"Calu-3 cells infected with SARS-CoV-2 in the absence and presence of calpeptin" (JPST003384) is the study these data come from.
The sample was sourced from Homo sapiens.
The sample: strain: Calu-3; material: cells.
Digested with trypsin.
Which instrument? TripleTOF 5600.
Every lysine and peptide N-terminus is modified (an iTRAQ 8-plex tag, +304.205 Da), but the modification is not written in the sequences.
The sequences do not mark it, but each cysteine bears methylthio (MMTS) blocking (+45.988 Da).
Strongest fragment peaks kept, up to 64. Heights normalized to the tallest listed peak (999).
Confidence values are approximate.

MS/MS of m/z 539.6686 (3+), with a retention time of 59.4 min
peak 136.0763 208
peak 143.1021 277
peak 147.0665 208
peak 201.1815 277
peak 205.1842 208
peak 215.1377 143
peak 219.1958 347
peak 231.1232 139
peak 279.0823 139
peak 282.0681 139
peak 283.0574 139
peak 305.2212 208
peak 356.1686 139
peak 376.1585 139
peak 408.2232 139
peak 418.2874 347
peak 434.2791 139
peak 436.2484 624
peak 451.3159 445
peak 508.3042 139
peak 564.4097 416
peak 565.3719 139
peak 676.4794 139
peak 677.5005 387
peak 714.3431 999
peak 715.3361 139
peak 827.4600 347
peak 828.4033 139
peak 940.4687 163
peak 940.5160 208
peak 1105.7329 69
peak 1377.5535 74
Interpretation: MYDLLLLK
Conf.: confident, 98%
Modified residues: only the fixed ones
Elemental formula: C62[13C]14H129N15[15N]2O18S
Monoisotopic mass: 1615.9833 Da
Share of listed intensity explained: 37%
Precursor neutral mass: 1615.984 Da
Fragment assignments: 451.3159 y1+, 564.4097 y2+, 436.2484 b1+, 714.3431 b3+, 940.5160 b5+, 136.0763 immonium Y